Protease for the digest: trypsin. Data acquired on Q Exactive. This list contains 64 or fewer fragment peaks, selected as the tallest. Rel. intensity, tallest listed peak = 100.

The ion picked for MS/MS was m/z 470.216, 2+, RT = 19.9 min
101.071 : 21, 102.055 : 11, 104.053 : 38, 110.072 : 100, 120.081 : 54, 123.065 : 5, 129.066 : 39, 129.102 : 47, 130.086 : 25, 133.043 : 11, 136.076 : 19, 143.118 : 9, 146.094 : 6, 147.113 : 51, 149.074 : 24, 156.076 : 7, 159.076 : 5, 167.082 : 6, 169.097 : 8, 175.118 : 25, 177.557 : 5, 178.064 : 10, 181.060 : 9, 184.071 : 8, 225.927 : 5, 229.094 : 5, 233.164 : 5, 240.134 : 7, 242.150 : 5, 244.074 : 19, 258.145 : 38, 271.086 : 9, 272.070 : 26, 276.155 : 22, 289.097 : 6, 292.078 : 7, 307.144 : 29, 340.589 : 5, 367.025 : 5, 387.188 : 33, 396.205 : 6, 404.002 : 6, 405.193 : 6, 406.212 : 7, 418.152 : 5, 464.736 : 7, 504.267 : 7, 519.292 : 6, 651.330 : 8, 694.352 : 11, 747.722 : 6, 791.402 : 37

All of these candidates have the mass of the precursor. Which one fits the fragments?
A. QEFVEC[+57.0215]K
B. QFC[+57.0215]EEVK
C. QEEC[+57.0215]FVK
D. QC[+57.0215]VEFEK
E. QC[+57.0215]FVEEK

E, i.e. QC[+57.0215]FVEEK. A count of matched b and y ions gives 2 for A, 2 for B, 1 for C, 4 for D and 6 for E.

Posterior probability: 99%
Assigned peaks:
147.113 → y1 +K
276.155 → y2 +E
405.193 → y3 +E
504.267 → y4 +V
651.330 → y5 +F
289.097 → b2 +QC[+57.0215]
129.102 → y1-H2O
130.086 → y1-NH3
258.145 → y2-H2O
387.188 → y3-H2O
271.086 → b2-H2O
272.070 → b2-NH3
418.152 → b3-H2O
101.071 → a1
102.055 → imm(E)
120.081 → imm(F)
133.043 → imm(C(cam))